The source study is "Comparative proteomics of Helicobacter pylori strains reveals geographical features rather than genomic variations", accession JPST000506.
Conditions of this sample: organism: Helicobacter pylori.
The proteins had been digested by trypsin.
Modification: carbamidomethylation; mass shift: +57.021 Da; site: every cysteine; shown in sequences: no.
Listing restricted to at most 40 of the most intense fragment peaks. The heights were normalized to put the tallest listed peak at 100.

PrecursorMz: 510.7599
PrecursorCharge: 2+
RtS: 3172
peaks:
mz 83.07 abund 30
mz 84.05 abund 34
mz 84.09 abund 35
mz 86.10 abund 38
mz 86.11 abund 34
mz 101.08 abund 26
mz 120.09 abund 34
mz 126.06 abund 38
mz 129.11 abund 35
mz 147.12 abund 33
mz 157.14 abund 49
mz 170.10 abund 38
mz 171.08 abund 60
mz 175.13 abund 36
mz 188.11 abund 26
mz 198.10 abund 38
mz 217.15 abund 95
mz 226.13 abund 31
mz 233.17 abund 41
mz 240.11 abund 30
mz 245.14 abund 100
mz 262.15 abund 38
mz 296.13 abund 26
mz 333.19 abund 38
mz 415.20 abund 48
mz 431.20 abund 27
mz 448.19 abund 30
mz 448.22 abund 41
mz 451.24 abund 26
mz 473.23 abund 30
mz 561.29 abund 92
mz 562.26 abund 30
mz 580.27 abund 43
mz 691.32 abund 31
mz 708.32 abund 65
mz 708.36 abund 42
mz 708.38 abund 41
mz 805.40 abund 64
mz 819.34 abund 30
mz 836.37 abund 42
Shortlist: {"QSPFIDADK": "secure"}
Modifications: none | Monoisotopic mass: 1019.4924 Da | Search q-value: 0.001 | Measured neutral mass: 1019.505 Da | Stretches of unproven order: Q1-S2, D8-K9
Ions assigned: [(198.10, "b_2-H2O"), (262.15, "y_2"), (296.13, "b_3-NH3"), (333.19, "y_3"), (431.20, "y_4-NH3"), (448.22, "y_4"), (561.29, "y_5"), (691.32, "y_6-NH3"), (708.36, "y_6"), (805.40, "y_7")]